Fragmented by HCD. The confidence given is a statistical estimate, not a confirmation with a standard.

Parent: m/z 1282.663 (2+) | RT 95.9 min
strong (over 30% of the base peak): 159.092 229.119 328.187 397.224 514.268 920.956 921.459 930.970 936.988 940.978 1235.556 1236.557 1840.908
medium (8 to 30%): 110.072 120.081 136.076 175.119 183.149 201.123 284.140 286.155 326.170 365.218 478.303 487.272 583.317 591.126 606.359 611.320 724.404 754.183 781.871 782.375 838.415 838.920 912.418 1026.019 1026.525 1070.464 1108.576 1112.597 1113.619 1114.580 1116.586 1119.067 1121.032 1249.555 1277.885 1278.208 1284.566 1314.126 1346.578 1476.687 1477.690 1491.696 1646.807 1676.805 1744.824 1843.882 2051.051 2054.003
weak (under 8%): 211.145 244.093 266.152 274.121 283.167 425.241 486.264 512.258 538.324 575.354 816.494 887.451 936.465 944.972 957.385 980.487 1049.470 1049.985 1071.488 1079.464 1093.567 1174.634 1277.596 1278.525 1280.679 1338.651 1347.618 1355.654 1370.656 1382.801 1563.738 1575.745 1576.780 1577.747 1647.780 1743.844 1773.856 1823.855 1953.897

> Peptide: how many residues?
Number of residues: 22.

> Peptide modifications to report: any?
Yep: carbamidomethylation on C18.

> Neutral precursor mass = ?
The calculation (m/z − 1.00728) × 2 returns 2563.311 Da.

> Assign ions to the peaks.
y4 487.27 | y10 1235.56 | y12 1476.69 | y13 1575.75 | y14 1646.81 | y15 1743.84 | y16 1840.91 | y16++ 920.96 | y18 2051.05 | y18++ 1026.02 | y19++ 1119.07 | b2 229.12 | b3 328.19 | b4 514.27 | b5 611.32 | b6 724.40 | y11-NH3 1346.58 | y16-NH3 1823.86 | a2 201.12 | internal PPA 266.15 | internal PPAV 365.22 | internal WPL 397.22 | internal PPAVL 478.30 | internal PLPPAV 575.35 | internal PPAVLQ 606.36 | immonium H 110.07 | immonium F 120.08 | immonium W 159.09 | y16++ isotope 921.46 | y18++ isotope 1026.53 | y10 isotope 1236.56 | y12 isotope 1477.69

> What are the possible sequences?
DLVWPLPPAVLQPFQDTC(cam)HALF - 0.99

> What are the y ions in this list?
y4, y10, y12, y13, y14, y15, y16, y18 and y19.

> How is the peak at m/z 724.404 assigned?
What appears at m/z 724.404 is b6, namely the first 6 residues (DLVWPL), charge 1+.